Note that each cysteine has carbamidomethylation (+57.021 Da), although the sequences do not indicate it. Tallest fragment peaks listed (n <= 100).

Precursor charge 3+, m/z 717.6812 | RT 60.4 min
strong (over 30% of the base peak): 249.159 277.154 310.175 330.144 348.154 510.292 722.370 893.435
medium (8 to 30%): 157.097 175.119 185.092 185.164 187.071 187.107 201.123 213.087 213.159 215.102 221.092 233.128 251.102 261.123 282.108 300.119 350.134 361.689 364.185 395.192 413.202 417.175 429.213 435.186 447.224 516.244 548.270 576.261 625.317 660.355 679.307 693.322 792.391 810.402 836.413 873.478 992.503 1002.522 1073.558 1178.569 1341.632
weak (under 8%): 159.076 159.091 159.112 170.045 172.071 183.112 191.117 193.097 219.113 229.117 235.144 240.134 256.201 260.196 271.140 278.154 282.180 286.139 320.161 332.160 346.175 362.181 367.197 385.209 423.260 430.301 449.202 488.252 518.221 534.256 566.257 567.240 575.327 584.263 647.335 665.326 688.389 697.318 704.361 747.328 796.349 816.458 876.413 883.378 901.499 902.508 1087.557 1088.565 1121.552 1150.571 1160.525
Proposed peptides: {"LYSPYSVYGEVGNPDSLYK": 0.99}
Formula: C100H143N21O32; Theoretical neutral mass: 2150.0208 Da; Matched intensity: 69%; Source protein: Uncharacterized protein (PTTT1_LOCUS10776, A0A8J9S4S7); Taxon: Phaeodactylum tricornutum
Matched peaks:
- 157.097: int VG
- 159.076: int GE-CO
- 159.112: int SV-CO
- 172.071: int GN
- 183.112: int SL-H2O
- 185.092: int SP
- 187.071: int GE
- 187.107: int SV
- 193.097: int YG-CO
- 201.123: int SL
- 213.087: int PD
- 221.092: int YG
- 229.117: int EV
- 233.128: int PY-CO
- 249.159: a2
- 251.102: int YS
- 261.123: int PY
- 271.140: int VGN
- 277.154: b2
- 282.108: int PDS-H2O
- 286.139: int GEV
- 300.119: int PDS
- 310.175: y2
- 320.161: int VYG
- 330.144: int YSP-H2O
- 346.175: b3-H2O
- 348.154: int YSP
- 350.134: int YGE
- 361.689: y6++
- 364.185: b3
- 413.202: int PDSL
- 423.260: y3
- 435.186: int SPYS
- 447.224: y8++
- 449.202: int VYGE
- 510.292: y4
- 625.317: y5
- 693.322: b6-H2O
- 704.361: y6-H2O
- 722.370: y6
- 792.391: b7-H2O
- 810.402: b7
- 836.413: y7
- 876.413: y8-NH3
- 893.435: y8
- 992.503: y9
- 1121.552: y10
- 1178.569: y11
- 1341.632: y12

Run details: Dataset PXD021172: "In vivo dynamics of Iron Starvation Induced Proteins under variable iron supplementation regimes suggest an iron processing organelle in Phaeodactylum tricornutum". The biological material was derived from Phaeodactylum tricornutum. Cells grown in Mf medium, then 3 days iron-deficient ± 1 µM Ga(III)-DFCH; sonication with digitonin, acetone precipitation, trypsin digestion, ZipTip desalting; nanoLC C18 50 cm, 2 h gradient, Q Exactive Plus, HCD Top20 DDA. Proteolysis: trypsin. Instrument for these spectra: Q Exactive Plus.